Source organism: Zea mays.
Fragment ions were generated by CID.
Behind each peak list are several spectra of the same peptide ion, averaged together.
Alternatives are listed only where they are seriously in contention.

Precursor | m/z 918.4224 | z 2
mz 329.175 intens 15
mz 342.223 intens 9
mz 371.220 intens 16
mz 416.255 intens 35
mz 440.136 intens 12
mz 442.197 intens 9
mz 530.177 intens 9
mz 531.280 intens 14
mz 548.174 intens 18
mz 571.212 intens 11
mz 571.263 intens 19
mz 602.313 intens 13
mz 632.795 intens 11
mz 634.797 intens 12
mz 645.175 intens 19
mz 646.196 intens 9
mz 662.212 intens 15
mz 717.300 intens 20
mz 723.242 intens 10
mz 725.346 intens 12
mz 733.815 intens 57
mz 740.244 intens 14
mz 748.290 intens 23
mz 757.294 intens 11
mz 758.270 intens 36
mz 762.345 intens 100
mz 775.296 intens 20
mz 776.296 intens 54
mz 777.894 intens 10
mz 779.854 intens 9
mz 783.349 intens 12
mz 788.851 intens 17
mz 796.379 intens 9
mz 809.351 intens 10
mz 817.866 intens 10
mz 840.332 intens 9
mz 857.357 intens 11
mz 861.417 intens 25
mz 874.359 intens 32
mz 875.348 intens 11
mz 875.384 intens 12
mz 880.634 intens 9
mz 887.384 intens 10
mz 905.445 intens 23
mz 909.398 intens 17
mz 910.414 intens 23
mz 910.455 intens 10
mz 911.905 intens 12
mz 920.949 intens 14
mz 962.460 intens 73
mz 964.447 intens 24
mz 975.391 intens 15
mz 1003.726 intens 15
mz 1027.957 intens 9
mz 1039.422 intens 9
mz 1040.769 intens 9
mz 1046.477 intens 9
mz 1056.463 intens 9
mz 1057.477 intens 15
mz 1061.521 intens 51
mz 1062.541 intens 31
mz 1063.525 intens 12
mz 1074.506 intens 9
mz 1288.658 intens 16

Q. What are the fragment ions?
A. 416.255 (y4), 531.280 (y5 +D), 602.313 (y6 +A), 762.345 (y7 +C[+57.0215]), 861.417 (y8 +V), 962.460 (y9 +T), 1061.521 (y10 +V), 1288.658 (y12 +NL), 817.866 (y15^2 +DAC[+57.0215]), 548.174 (b5), 662.212 (b6 +N), 775.296 (b7 +L), 874.359 (b8 +V), 975.391 (b9 +T), 809.351 (y15-17^2), 645.175 (b6-17), 757.294 (b7-18), 758.270 (b7-17), 857.357 (b8-17), 1056.463 (b10-18), 1057.477 (b10-17), 909.398 (parent-18^2), 875.348 (b8 isotope), 1062.541 (y10 isotope)

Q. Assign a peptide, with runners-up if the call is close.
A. SNDAC[+57.0215]NLVTVC[+57.0215]ADGAIR
Posterior probability: 0.99
Close rivals: none in contention

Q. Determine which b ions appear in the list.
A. b5, b6, b7, b8 and b9.

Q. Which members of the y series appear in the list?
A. y4, y5, y6, y7, y8, y9, y10, y12 and y15.

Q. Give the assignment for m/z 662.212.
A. The ion b6 accounts for m/z 662.212: the first 6 residues (SNDACN), charge 1+.

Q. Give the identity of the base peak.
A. Ion: y7. m/z: 762.345. Corresponds to the last 7 residues (CADGAIR), charge 1+.